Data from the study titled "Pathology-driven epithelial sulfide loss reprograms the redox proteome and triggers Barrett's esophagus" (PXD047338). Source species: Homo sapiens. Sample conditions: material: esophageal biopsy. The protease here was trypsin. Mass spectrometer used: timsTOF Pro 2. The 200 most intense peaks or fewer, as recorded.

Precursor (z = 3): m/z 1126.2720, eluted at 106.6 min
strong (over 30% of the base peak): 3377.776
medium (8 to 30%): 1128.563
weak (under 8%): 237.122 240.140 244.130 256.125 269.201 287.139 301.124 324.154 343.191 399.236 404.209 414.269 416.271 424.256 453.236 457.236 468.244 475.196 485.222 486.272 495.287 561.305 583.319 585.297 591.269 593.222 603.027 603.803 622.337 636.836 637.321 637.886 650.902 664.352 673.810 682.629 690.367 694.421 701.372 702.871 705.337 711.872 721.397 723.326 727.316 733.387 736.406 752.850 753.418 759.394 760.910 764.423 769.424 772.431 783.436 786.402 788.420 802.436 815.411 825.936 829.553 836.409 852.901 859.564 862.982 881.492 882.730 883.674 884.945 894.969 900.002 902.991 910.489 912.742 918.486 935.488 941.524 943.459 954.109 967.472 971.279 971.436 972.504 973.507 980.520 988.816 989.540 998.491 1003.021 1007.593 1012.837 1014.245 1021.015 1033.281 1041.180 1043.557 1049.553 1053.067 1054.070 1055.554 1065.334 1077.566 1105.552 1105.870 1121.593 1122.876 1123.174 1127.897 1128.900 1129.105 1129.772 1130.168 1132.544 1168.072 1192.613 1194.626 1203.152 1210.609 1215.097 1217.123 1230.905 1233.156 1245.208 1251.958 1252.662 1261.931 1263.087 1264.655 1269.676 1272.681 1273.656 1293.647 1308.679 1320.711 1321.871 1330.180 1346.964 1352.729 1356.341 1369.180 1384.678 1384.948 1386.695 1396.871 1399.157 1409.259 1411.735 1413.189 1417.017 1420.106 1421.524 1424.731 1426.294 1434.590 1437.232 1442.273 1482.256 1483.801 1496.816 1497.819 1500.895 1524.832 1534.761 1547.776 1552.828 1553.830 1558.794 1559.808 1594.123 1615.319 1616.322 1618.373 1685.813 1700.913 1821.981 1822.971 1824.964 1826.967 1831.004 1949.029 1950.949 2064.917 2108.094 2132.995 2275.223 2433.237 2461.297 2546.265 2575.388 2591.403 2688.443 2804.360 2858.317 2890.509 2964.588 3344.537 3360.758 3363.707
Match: GSLGATGEIKGPTVGGGLPGIGVQGLEGN[Deamidated]LQM[Oxidation]PGIK (0.10); or GSLGATGEIKGPTVGGGLPGIGVQ[Deamidated]GLEGNLQMP[Oxidation]GIK (0.10); or GSLGATGEIKGPTVGGGLPGIGVQ[Deamidated]GLEGNLQM[Oxidation]PGIK (0.05)
Measured neutral mass: 3375.794 Da
Ions assigned, taking the likeliest candidate:
- 1824.964: y18
- 1273.656: y12
- 2688.443: b30
- 2890.509: y30
- 1043.557: b24-H2O++
- 1129.105: b26-NH3++
- 910.489: b21++
- 1524.832: a18
- 2591.403: y27
- 637.321: y12++
- 414.269: y4
- 711.872: b17-NH3++
- 1437.232: y30-NH3++
- 561.305: y5
- 802.436: y7
- 786.402: b9
- 1552.828: b18
- 1352.729: y28++
- 1384.678: y13-NH3
- 1194.626: y25-H2O++
- 1482.256: b32++
- 1308.679: b15-NH3